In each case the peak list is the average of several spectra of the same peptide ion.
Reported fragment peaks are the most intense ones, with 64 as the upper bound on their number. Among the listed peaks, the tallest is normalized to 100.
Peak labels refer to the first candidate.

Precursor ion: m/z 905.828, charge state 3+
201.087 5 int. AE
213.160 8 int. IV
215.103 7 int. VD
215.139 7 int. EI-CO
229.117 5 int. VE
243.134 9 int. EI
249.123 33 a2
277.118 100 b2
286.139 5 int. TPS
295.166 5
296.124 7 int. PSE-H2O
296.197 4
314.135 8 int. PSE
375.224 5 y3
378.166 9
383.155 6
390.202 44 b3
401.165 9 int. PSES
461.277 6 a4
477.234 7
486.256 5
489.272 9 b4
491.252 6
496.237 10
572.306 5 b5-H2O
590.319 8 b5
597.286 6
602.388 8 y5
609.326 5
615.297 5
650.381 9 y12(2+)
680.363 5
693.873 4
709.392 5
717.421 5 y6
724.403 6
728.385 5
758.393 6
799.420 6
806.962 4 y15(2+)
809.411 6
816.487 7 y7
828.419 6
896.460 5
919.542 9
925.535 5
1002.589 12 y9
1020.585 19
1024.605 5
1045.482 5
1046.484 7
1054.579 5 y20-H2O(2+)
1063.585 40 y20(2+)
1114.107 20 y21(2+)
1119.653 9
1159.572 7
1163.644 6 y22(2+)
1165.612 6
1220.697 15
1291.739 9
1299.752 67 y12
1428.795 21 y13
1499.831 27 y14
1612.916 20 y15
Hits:
  FEIVTPSESILAEPTVSVVDKVVEK, probability 99%
Modifications: none; Explained intensity: 71%; Cleavages seen: 13 of 24; From protein: Sulfate-binding protein (sbp, P0AG78); Position in protein: 227-251; Protein's organism: Escherichia coli

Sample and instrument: This sample is of Escherichia coli origin. Fragmentation technique: HCD.